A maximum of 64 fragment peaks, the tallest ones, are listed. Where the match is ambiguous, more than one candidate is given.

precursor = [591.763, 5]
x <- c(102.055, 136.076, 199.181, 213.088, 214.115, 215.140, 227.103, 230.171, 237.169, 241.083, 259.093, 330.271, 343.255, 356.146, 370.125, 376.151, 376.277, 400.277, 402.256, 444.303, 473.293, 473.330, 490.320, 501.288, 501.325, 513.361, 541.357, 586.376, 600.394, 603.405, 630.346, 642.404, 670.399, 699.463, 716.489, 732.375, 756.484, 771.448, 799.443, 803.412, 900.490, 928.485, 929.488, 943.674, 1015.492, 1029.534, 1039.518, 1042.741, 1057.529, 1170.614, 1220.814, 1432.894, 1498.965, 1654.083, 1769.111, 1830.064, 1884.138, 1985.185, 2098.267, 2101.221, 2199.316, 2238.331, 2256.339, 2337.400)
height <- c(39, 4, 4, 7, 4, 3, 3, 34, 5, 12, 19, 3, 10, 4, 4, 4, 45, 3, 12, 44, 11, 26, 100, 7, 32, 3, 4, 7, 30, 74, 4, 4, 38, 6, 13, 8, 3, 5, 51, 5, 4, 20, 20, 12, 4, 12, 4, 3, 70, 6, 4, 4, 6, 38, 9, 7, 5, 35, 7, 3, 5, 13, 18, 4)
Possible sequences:
- (tmt)-TAVVVGTITDDVRVQEVPK(tmt)LK(tmt) (prob. 0.99)
Modified residues: a TMT 6/10/11-plex tag on the N-terminus, a TMT 6/10/11-plex tag on K19 and a TMT 6/10/11-plex tag on K21 | Chemical formula: C124[13C]12H235N30[15N]3O38 | Theoretical neutral mass: 2953.7784 Da | Explained intensity: 38% | Bond coverage: 13 of 20 | Source protein: Large ribosomal subunit protein eL18 (RPL18, Q07020) | Residues: 79-99 | Species: Homo sapiens | Order taken from the database: T1-A2, V12-E16, P18-L20
Explained peaks: 376.277 [y1 +K(tmt)], 943.674 [y4 +PK(tmt)L], 1042.741 [y5 +V], 1654.083 [y10], 1769.111 [y11 +D], 1884.138 [y12 +D], 1985.185 [y13 +T], 2098.267 [y14 +I], 2199.316 [y15 +T], 2256.339 [y16 +G], 402.256 [b2 +(tmt)-TA], 501.325 [b3 +V], 600.394 [b4 +V], 699.463 [b5 +V], 756.484 [b6 +G], 513.361 [y5-NH3++], 2238.331 [y16-H2O], 2337.400 [y17-H2O], 473.330 [a3], 102.055 [Imm-E], 230.171 [intact tag]

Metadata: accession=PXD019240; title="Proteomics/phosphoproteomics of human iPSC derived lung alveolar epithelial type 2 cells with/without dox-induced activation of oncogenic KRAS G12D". The sample is from Homo sapiens. Sample conditions: strain: iPSC line with NKX2-1 GFP and SFTPC tdTomato reporters; material: iPSC-derived alveolar epithelial type 2 cells; genotype: doxycycline-inducible KRAS G12D in AAVS1; extract: whole proteome; tmt mix: doxycycline vs vehicle. Proteins were digested with trypsin. Source instrument: Q Exactive HF-X. Charge deconvolution was applied to those fragments whose charge was readable.